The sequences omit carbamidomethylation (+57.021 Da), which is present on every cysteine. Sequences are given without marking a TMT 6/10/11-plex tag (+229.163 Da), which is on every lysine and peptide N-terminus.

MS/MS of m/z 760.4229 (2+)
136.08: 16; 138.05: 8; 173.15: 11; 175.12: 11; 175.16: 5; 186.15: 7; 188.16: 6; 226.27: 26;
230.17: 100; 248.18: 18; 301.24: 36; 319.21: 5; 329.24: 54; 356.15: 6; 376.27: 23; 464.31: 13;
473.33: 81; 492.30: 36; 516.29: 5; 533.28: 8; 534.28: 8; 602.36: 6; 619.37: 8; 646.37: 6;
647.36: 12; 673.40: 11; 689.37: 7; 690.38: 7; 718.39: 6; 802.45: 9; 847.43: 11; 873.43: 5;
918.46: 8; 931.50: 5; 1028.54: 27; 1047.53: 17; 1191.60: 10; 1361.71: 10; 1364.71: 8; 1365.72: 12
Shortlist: {"VYPEEAEPK": "99%"}
Precursor error: -1.5 ppm | Bond coverage: 8 of 8 | Protein: DNA damage-binding protein 1 (DDB1, Q16531) | Protein positions: 836-844 | Species: Homo sapiens | Measured neutral mass: 1518.831 Da | Residues the ladder does not order: none
Ions assigned:
- tag ion, 230.17
- y2, 473.33
- b1, 329.24
- a1, 301.24
- b2, 492.30
- y7, 1028.54
- y1, 376.27
- b7, 1047.53
- immonium Y, 136.08
- a2, 464.31
- y4, 673.40
- b5, 847.43
- y8, 1191.60
- y5, 802.45
- b6, 918.46
- b4, 718.39
- PEE internal, 356.15
- y3, 602.36
- y6, 931.50

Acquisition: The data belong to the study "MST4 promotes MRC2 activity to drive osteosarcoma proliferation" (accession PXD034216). The sample analysed here came from Homo sapiens. Recorded for this sample: strain: SaOS-2; material: osteosarcoma cells; tmt mix: MST4 overexpression and empty vector control, three replicates each. Enzyme: trypsin. Instrument used: Orbitrap Fusion. Fragmentation used: HCD.